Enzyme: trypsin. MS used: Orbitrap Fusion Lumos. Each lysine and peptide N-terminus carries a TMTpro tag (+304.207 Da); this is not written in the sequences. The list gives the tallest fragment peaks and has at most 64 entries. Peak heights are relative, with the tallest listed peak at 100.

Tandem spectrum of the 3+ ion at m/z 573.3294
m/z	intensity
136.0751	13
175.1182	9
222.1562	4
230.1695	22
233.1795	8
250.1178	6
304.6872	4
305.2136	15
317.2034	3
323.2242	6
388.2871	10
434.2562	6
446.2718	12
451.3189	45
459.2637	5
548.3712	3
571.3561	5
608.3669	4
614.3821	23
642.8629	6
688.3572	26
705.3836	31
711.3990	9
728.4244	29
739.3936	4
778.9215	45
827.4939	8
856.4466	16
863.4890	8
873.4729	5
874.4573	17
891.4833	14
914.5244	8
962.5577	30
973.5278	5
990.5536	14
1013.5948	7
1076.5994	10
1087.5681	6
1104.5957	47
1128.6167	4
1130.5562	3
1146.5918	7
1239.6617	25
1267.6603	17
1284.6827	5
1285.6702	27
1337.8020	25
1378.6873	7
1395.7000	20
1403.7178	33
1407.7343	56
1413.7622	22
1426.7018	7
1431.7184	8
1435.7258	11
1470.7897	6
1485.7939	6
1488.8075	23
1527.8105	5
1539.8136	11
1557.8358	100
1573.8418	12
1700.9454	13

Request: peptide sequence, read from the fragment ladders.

For precursor m/z 573.3294 and charge 3+: neutral mass 1716.966 Da.

y ions read from the C-terminal end; the starting point is water plus a proton (19.018):
y1 451.3189: +432.3011 = K(+304.21)
y2 614.3821: +163.0632 = Y
y3 728.4244: +114.0423 = N
y4 827.4939: +99.0695 = V
y5 914.5244: +87.0305 = S
y6 1013.5948: +99.0704 = V
y7 1128.6167: +115.0219 = D
Mass difference, last y ion to MH+: 589.36 = a gap, perhaps E + R, or V + W, after taking off the terminal +304.21

b series, read from the N-terminus, starting from a proton (1.007):
b1 434.2562: +433.2489 = E with the terminal +304.21
b3 705.3836: +271.1274 = a gap, perhaps D + R
b5 891.4833: +186.0997 = a gap, perhaps S + V
b6 990.5536: +99.0703 = V
b7 1104.5957: +114.0421 = N
b8 1267.6603: +163.0646 = Y
Mass difference, last b ion to MH+ minus H2O: 432.30 = K(+304.21)

Between the cleavages of b 434.2562 and y 1128.6167, by the precursor mass: 156.11 = R

Peptide matched to the spectrum: ERDVSVNYK, computed mass 1716.966 Da.

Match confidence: very strong
Matched peaks:
451.3189  y1
614.3821  y2
728.4244  y3
827.4939  y4
914.5244  y5
1013.5948  y6
1128.6167  y7
642.8629  y8++
434.2562  b1
705.3836  b3
891.4833  b5
990.5536  b6
1104.5957  b7
1267.6603  b8
711.3990  y3-NH3
688.3572  b3-NH3
873.4729  b5-H2O
874.4573  b5-NH3
973.5278  b6-NH3
1087.5681  b7-NH3
863.4890  a5
962.5577  a6
1076.5994  a7
1239.6617  a8
136.0751  Y immonium
305.2136  intact tag